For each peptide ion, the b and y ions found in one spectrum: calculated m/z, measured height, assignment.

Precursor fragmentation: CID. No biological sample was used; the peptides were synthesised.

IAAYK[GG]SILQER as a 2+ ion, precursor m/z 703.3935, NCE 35
256.166 6 b3
304.162 15 y2
329.698 1 y5++
374.703 3 b6++
419.229 4 b4
432.220 46 y3
494.283 20 y7++
545.304 49 y4
575.814 64 y8++
611.333 94 y9++
616.338 2 b10++
646.852 38 y10++
658.388 23 y5
661.367 46 b5
745.420 100 y6
748.399 9 b6
861.483 20 b7
974.567 28 b8
987.558 37 y7
1102.625 13 b9
1150.621 9 y8
1221.659 8 y9
1231.668 9 b10

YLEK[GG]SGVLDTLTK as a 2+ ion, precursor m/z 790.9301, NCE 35
248.160 8 y2
277.155 10 b2
361.245 10 y3
396.698 2 b6++
406.197 11 b3
423.750 3 y8++
446.232 3 b7++
462.292 32 y4
467.266 2 y9++
502.774 2 b8++
560.288 8 b9++
577.319 41 y5
588.335 16 y10++
648.335 44 b4
652.856 42 y11++
667.354 6 b11++
690.403 54 y6
709.398 22 y12++
717.877 13 b12++
735.367 25 b5
846.493 60 y8
891.457 29 b7
933.525 100 y9
1004.541 18 b8
1119.568 21 b9
1175.663 37 y10
1220.616 5 b10
1304.706 16 y11
1333.700 12 b11
1434.747 9 b12

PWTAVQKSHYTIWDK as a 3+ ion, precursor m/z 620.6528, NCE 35
262.140 2 y2
284.139 14 b2
385.187 3 b3
448.219 4 y3
449.743 5 b8++
456.224 3 b4
481.740 4 y7++
518.272 3 b9++
525.256 6 y8++
555.293 4 b5
561.303 3 y4
589.304 8 y9++
599.804 9 b10++
650.328 2 b11++
653.333 3 y10++
662.351 5 y5
683.351 3 b6
702.867 12 y11++
706.870 4 b12++
738.386 18 y12++
788.910 100 y13++
799.909 2 b13++
811.446 2 b7
825.414 9 y6
857.423 18 b14++
881.949 25 y14++
898.478 1 b8
962.473 3 y7
1049.505 5 y8

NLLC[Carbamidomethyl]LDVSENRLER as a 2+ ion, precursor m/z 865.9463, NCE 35
304.162 4 y2
341.218 11 b3
417.246 6 y3
452.236 2 y7++
501.249 4 b4
501.770 100 y8++
559.283 6 y9++
573.347 4 y4
614.333 5 b5
615.826 4 y10++
687.390 24 y5
695.841 8 y11++
714.369 1 b12++
729.360 24 b6
752.383 15 y12++
778.891 1 b13++
808.925 5 y13++
816.432 3 y6
828.428 20 b7
903.464 9 y7
1002.533 89 y8
1044.503 2 b9
1117.560 3 y9
1230.644 5 y10
1314.647 6 b11
1390.674 2 y11
1427.731 3 b12
1556.774 26 b13

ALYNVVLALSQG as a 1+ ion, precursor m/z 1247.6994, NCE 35
561.303 1 b5
588.335 3 y6
660.372 2 b6
687.404 2 y7
773.456 13 b7
844.493 39 b8
957.577 100 b9
1044.609 42 b10
1172.667 40 b11

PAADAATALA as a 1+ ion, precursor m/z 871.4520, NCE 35
355.161 21 b4
426.198 5 b5
497.235 10 b6
517.298 1 y6
598.283 10 b7
669.320 54 b8
703.362 2 y8
782.404 100 b9

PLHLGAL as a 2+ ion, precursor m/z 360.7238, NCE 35
132.102 48 y1
203.139 31 y2
211.144 1 b2
231.147 3 b4++
260.160 36 y3
295.176 92 b6++
348.203 30 b3
373.245 14 y4
461.287 34 b4
510.303 7 y5
518.309 31 b5
589.346 100 b6
623.388 14 y6